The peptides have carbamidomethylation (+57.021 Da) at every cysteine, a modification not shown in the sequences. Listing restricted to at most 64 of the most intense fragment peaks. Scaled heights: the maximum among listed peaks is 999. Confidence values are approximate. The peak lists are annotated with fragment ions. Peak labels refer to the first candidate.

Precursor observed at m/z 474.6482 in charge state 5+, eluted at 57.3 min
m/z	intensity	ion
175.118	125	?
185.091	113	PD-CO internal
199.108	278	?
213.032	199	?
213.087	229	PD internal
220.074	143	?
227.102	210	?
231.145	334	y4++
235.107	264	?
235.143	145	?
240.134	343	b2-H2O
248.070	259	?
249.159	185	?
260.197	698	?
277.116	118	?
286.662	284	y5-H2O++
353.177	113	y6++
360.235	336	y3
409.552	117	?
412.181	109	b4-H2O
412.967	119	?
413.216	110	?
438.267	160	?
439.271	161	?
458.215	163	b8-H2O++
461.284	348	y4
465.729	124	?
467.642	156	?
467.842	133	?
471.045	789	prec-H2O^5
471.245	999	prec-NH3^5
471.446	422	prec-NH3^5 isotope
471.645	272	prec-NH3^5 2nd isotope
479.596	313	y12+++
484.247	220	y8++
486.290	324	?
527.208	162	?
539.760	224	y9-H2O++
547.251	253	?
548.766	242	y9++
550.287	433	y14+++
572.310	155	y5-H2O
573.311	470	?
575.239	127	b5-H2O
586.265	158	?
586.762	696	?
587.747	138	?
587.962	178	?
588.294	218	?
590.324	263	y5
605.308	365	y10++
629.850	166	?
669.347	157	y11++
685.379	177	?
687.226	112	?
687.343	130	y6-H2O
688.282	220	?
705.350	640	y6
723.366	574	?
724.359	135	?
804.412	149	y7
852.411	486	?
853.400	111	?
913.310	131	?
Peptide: EKDGYKPDVKIEYVDETGRK (99%)
Chemical formula: C104H165N27O36
Mass error: +5.7 ppm
From protein: U4/U6.U5 tri-snRNP-associated protein 1 (SART1, O43290)
Residues: 700-719
Organism: Homo sapiens
Measured neutral mass: 2368.205 Da

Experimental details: Organism: Homo sapiens. Experimental condition: strain: HEK293T; material: cells. Proteolytic enzyme: trypsin. The fragmentation method was HCD.